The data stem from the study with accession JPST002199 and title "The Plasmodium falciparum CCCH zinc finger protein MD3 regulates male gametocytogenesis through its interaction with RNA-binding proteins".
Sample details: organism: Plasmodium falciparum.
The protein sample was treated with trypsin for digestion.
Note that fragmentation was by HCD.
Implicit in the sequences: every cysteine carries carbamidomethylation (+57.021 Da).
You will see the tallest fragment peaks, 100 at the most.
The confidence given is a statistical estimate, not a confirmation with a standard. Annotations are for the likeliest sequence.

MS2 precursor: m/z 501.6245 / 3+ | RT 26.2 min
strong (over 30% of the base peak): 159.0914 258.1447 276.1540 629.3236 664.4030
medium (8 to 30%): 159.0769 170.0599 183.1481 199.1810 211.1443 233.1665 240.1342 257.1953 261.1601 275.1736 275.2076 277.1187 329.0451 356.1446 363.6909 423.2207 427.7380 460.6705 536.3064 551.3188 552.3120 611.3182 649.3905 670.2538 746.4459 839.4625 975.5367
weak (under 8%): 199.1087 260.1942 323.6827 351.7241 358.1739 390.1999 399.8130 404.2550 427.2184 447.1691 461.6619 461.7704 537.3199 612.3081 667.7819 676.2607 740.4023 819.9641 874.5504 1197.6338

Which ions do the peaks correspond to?
275.2076 y2, 404.2550 y3, 551.3188 y4, 664.4030 y5, 874.5504 y7, 552.3120 y9(2+), 159.0769 b2, 258.1447 b5(2+), 629.3236 b6, 363.6909 b7(2+), 839.4625 b8, 257.1953 y2-18, 611.3182 b6-18, 612.3081 b6-17, 183.1481 int PL-28, 211.1443 int PL, 233.1665 int IF-28, 261.1601 int IF, 277.1187 int FE, 358.1739 int KDN, 390.1999 int IFE

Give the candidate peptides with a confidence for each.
{"TGIKDNPLIFEKK": 0.99}

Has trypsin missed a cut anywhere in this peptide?
Yes, 2; the enzyme did not cut after K4 and K12.